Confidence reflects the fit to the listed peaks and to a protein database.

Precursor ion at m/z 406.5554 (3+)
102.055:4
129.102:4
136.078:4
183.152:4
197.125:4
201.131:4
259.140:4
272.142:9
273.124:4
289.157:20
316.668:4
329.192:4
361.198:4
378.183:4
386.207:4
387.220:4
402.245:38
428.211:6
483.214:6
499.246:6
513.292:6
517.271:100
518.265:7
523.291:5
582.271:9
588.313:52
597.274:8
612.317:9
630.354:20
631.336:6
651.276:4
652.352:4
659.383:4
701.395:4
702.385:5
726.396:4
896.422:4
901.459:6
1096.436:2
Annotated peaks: y2 +NR at 289.16; y3 +L at 402.25; y4²⁺ +D at 259.14; y5 +A at 588.31; y8 +AEI at 901.46; b5 at 517.27; b6 +I at 630.35; b7 +A at 701.40; b5-H2O at 499.25; E immonium at 102.06
Leading candidate: STKAEIADLNR
Conf.: high
Chemical formula: C50H88N16O19 | Calculated monoisotopic mass: 1216.6412 Da | Error: +2.6 ppm | Matched intensity: 63% | Backbone bonds with an ion: 6 of 10 | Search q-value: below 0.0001 | Measured neutral mass: 1216.644 Da

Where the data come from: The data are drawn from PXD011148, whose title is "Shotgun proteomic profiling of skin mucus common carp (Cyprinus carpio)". The specimen is from Cyprinus carpio. Sample conditions: material: skin mucus; treatment: Ichthyophthirius multifiliis exposure by cohabitation; time: 1 day post-exposure; group: exposed 1 day. Digestion: trypsin. MS instrument: TripleTOF 5600.